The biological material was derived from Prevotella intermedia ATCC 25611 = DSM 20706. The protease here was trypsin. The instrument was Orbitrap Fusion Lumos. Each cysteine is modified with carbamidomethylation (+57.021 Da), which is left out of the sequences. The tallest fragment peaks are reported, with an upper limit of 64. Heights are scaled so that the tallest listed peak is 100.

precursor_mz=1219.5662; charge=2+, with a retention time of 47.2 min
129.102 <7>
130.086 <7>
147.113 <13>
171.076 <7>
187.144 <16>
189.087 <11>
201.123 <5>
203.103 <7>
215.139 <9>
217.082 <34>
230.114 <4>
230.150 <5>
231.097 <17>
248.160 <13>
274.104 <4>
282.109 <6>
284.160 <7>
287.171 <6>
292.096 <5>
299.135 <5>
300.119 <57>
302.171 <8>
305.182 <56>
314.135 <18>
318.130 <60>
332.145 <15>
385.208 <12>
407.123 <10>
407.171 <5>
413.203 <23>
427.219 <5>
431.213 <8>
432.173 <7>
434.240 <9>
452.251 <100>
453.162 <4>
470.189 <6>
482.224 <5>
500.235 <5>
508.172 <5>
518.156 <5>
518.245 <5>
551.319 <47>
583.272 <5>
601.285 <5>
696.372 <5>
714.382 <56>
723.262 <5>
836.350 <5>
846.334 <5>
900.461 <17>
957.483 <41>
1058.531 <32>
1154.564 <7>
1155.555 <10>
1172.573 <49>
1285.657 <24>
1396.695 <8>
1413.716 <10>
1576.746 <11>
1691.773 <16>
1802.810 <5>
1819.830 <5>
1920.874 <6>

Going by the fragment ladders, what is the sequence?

At charge 2+, a precursor m/z of 1219.5662 gives a neutral mass of 2437.118 Da.

Series: y; read from: C-terminus; start: water plus a proton (19.018):
y1 147.113: +128.095 = K
y2 248.160: +101.047 = T
y3 305.182: +57.022 = G
y4 452.251: +147.069 = F
y5 551.319: +99.068 = V
y6 714.382: +163.063 = Y
y7 900.461: +186.079 = W
y8 957.483: +57.022 = G
y9 1058.531: +101.048 = T
y10 1172.573: +114.042 = N
y11 1285.657: +113.084 = L/I
y12 1413.716: +128.059 = Q
y13 1576.746: +163.030 = M(+31.99)
y14 1691.773: +115.027 = D
y15 1819.830: +128.057 = Q
y16 1920.874: +101.044 = T
End of the y ladder to MH+: 517.25 = unidentified residues

b series from the N-terminal end, starting value H+ (1.007):
b2 217.082: +216.075 = possibly D + T, or E + S (order not shown)
b3 318.130: +101.048 = T
b4 431.213: +113.083 = L/I
b5 518.245: +87.032 = S

What the steps support is <gap 216.075>TLSTQDM[+31.9898]QLNTGWYVFGTK; they leave the rest open. Leu and Ile weigh the same, so both are written L.

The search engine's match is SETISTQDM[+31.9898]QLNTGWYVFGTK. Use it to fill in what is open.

216.075 Da is SE, whose residues add up to 216.075.
Whole peptide: calculated 2437.111 Da, measured 2437.118.

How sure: fairly high
Marked peaks: 129.102 = y1-H2O, 130.086 = y1-NH3, 147.113 = y1, 187.144 = int(TI-CO), 189.087 = a2, 201.123 = int(IS), 203.103 = int(ET-CO), 215.139 = int(TI), 217.082 = b2, 230.114 = int(TQ), 230.150 = y2-H2O, 231.097 = int(ET), 248.160 = y2, 284.160 = int(TIS-H2O), 287.171 = y3-H2O, 292.096 = int(M[+31.9898]Q), 300.119 = b3-H2O, 302.171 = int(TIS), 305.182 = y3, 318.130 = b3, 407.123 = int(QDM[+31.9898]), 407.171 = int(GWY), 413.203 = b4-H2O, 431.213 = b4, 432.173 = int(STQD), 434.240 = y4-H2O, 452.251 = y4, 500.235 = b5-H2O, 508.172 = int(TQDM[+31.9898]), 518.245 = b5, 551.319 = y5, 601.285 = b6-H2O, 696.372 = y6-H2O, 714.382 = y6, 900.461 = y7, 957.483 = y8, 1058.531 = y9, 1154.564 = y10-H2O, 1155.555 = y10-NH3, 1172.573 = y10, 1285.657 = y11, 1396.695 = y12-NH3, 1413.716 = y12, 1576.746 = y13, 1691.773 = y14, 1802.810 = y15-NH3, 1819.830 = y15, 1920.874 = y16